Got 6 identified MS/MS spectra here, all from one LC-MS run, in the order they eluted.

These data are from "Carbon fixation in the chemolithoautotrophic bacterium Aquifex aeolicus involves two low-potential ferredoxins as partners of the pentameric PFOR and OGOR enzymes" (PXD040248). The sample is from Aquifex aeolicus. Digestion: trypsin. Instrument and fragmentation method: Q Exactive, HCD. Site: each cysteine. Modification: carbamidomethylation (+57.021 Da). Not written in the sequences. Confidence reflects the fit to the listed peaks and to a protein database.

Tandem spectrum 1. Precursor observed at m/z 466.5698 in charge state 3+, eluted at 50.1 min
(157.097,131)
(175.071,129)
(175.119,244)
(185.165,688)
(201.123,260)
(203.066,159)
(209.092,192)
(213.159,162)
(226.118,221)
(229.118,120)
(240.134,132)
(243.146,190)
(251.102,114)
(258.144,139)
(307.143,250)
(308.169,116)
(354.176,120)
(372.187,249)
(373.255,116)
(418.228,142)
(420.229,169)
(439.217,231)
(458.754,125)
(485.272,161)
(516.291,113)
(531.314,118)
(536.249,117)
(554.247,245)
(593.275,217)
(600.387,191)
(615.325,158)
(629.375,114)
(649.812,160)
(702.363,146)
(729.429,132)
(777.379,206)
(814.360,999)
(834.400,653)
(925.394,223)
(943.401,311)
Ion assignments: 439.217: y3; 554.247: y4; 814.360: y6; 943.401: y7; 536.249: y8^2; 593.275: y9^2; 649.812: y10^2; 213.159: b2; 258.144: y2-18; 925.394: y7-18; 185.165: a2; 243.146: int. NK; 354.176: int. NKE-18; 372.187: int. NKE; 485.272: int. LNKE
ID: VLNKEPYDYEK 0.99
Intensity explained: 49% | Bonds covered: 7 of 10 | Observed mass: 1396.688 Da

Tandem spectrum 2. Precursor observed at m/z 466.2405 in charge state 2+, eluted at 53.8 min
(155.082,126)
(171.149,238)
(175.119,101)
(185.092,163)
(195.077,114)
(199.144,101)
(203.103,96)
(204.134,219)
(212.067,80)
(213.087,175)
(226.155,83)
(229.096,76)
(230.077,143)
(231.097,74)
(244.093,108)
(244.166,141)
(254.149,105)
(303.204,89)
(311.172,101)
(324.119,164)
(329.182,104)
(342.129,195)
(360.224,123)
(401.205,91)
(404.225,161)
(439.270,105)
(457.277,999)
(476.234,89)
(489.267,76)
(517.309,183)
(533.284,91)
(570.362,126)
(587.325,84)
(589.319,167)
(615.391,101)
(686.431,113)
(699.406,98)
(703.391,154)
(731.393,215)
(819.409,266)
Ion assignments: 175.119: y1; 404.225: y3; 517.309: y4; 703.391: y5; 229.096: b2; 212.067: b2-17
ID: NNWITQR 0.90
Intensity explained: 13% | Bonds covered: 4 of 6 | Observed mass: 930.466 Da

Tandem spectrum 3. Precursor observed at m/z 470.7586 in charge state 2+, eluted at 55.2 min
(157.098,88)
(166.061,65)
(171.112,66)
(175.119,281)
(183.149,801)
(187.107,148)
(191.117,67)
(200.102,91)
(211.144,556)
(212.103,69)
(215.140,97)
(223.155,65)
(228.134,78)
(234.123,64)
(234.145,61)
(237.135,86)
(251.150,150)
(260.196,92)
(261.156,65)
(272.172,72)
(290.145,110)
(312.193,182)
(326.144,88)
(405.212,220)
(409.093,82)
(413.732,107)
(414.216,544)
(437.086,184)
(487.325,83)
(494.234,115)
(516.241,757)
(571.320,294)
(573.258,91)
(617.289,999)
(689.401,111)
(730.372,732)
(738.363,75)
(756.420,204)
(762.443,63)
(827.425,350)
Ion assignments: 175.119: y1; 290.145: y2; 516.241: y4; 617.289: y5; 730.372: y6; 827.425: y7; 414.216: y7^2; 211.144: b2; 405.212: y7-18^2; 183.149: a2; 215.140: int. IT; 312.193: int. PIT
ID: LPITPEDR 0.99
Intensity explained: 67% | Bonds covered: 6 of 7 | Observed mass: 939.503 Da

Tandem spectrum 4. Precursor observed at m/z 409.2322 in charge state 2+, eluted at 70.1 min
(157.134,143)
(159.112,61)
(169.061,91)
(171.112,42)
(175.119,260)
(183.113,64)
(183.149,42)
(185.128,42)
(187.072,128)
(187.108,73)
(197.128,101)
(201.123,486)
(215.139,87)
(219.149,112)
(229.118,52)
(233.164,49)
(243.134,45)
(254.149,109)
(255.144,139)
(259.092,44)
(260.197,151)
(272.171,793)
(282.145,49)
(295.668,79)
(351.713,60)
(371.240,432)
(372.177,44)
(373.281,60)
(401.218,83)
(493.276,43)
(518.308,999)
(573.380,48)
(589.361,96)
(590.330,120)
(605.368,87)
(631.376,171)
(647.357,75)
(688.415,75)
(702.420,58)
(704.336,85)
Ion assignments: 175.119: y1; 272.171: y2; 371.240: y3; 518.308: y4; 688.415: y6; 187.072: b2; 255.144: y2-17; 169.061: b2-18; 282.145: b3-18; 171.112: int. GI; 197.128: int. VP
ID: EGIFVPR 0.99
Intensity explained: 54% | Bonds covered: 6 of 6 | Observed mass: 816.450 Da

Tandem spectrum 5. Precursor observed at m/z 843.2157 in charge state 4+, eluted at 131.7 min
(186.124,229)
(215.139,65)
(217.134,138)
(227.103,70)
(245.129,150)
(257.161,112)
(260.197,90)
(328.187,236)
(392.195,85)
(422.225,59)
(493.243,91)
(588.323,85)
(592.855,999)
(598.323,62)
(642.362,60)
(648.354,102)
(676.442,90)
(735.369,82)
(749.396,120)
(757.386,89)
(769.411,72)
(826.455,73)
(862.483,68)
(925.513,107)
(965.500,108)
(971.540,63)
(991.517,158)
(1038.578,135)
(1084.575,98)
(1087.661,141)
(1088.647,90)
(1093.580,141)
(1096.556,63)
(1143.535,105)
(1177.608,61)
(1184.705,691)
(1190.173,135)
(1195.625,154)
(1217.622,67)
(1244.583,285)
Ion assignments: 260.197: y2; 676.442: y6; 1087.661: y10; 1184.705: y11; 592.855: y11^2; 1190.173: y22^2; 1038.578: y28^3; 257.161: b3; 648.354: b6; 749.396: b7; 862.483: b8; 991.517: b9; 1217.622: b11; 1093.580: b20^2; 1084.575: b20-18^2; 186.124: int. GK; 215.139: int. TI; 217.134: int. PF-28; 227.103: int. EP; 245.129: int. PF; 328.187: int. IVD; 392.195: int. PFF; 493.243: int. PFFT; 735.369: int. PFFTIE
ID: AGKPFFTIEPEIVDKDGNKVPPNTVGFLVIK 0.90
Intensity explained: 74% | Bonds covered: 10 of 30 | Observed mass: 3368.834 Da

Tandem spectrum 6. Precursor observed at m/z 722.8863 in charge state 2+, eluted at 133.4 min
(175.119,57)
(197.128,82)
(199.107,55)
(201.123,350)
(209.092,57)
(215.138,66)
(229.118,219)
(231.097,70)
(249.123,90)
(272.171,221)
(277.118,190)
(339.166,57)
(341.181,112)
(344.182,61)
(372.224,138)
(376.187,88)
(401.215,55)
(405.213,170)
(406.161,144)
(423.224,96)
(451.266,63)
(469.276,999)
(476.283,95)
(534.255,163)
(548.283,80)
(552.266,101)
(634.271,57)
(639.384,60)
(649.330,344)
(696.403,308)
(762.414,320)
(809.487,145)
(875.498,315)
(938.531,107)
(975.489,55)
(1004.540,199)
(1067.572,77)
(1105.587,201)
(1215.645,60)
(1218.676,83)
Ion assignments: 175.119: y1; 272.171: y2; 401.215: y3; 548.283: y4; 649.330: y5; 762.414: y6; 875.498: y7; 1004.540: y8; 1105.587: y9; 1218.676: y10; 209.092: b2-18; 423.224: b4-18; 552.266: b5-18; 199.107: a2; 344.182: int. LTE
ID: EPLTELITFEPR 0.99
Intensity explained: 36% | Bonds covered: 10 of 11 | Observed mass: 1443.758 Da
Looks chimeric with: DIFEELGGLPPQK, 2+, precursor 721.88. Ions: 229.118: b2; 372.224: y3; 376.187: b3; 469.276: y4; 634.271: b5; 639.384: y6; 696.403: y7; 809.487: y8; 938.531: y9; 1067.572: y10